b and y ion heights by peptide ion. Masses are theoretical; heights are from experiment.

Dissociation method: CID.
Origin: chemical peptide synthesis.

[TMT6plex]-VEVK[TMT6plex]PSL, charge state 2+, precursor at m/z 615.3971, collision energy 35
[316.187,2] [y3]; [329.239,12] [b1]; [386.760,3] [y5^2+]; [458.281,100] [b2]; [506.334,3] [b5^2+]
[549.850,18] [b6^2+]; [557.350,10] [b3]; [673.445,14] [y4]; [772.513,16] [y5]; [901.556,21] [y6]
[914.608,5] [b4]

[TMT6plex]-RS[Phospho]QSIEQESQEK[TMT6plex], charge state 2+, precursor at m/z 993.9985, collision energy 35
[376.276,70] [y1]; [386.271,29] [b1]; [505.318,21] [y2]; [553.780,1] [y7^2+]; [569.776,2] [b7^2+]
[610.322,3] [y8^2+]; [633.377,25] [y3]; [634.298,12] [b8^2+]; [653.838,4] [y9^2+]; [677.814,4] [b9^2+]
[681.328,9] [b3]; [717.867,5] [y10^2+]; [720.409,99] [y4]; [741.843,7] [b10^2+]; [768.360,7] [b4]
[801.367,19] [y11^2+]; [806.364,30] [b11^2+]; [849.452,33] [y5]; [881.444,31] [b5]; [977.510,100] [y6]
[1010.487,29] [b6]; [1106.553,59] [y7]; [1138.546,14] [b7]; [1219.637,24] [y8]; [1267.588,53] [b8]
[1306.669,29] [y9]; [1354.620,4] [b9]; [1434.727,24] [y10]; [1482.679,8] [b10]; [1601.726,16] [y11]
[1611.721,32] [b11]

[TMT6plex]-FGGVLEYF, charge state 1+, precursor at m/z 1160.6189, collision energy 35
[377.239,4] [b1]; [434.260,5] [b2]; [491.282,14] [b3]; [590.350,29] [b4]; [703.434,30] [b5]
[832.477,100] [b6]; [995.540,54] [b7]

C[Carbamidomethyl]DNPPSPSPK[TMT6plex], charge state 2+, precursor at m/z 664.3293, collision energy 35
[276.065,3] [b2]; [372.726,2] [y5^2+]; [376.276,3] [y1]; [390.108,8] [b3]; [421.253,2] [y6^2+]
[469.779,100] [y7^2+]; [473.328,14] [y2]; [487.161,5] [b4]; [526.801,16] [y8^2+]; [560.361,2] [y3]
[584.213,3] [b5]; [657.413,25] [y4]; [671.245,3] [b6]; [744.445,3] [y5]; [841.498,17] [y6]
[855.330,5] [b8]; [938.551,14] [y7]; [952.383,1] [b9]

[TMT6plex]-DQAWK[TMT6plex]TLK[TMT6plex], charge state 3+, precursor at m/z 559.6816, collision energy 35
[188.642,2] [y1^2+]; [345.197,43] [b1]; [376.276,34] [y1]; [473.256,20] [b2]; [474.336,23] [y4^2+]
[489.360,18] [y2]; [544.293,84] [b3]; [567.376,25] [y5^2+]; [590.407,34] [y3]; [594.843,26] [b6^2+]
[602.895,37] [y6^2+]; [651.385,27] [b7^2+]; [666.924,100] [y7^2+]; [730.372,12] [b4]; [947.665,3] [y4]
[1087.630,1] [b5]; [1133.745,2] [y5]

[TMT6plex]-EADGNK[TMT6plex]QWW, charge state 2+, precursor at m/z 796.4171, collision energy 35
[359.213,17] [b1]; [391.176,1] [y2]; [430.250,9] [b2]; [524.282,2] [y6^2+]; [537.303,18] [b6^2+]
[545.277,100] [b3]; [601.333,78] [b7^2+]; [617.314,2] [y8^2+]; [694.372,78] [b8^2+]; [716.341,9] [b5]
[876.493,7] [y4]; [990.536,3] [y5]; [1047.557,96] [y6]; [1073.599,5] [b6]; [1162.584,9] [y7]
[1201.658,5] [b7]; [1233.621,17] [y8]

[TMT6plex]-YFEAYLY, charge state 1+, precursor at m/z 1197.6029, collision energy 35
[393.234,3] [b1]; [458.229,2] [y3]; [540.302,7] [b2]; [669.345,23] [b3]; [740.382,34] [b4]
[903.445,75] [b5]; [1016.529,100] [b6]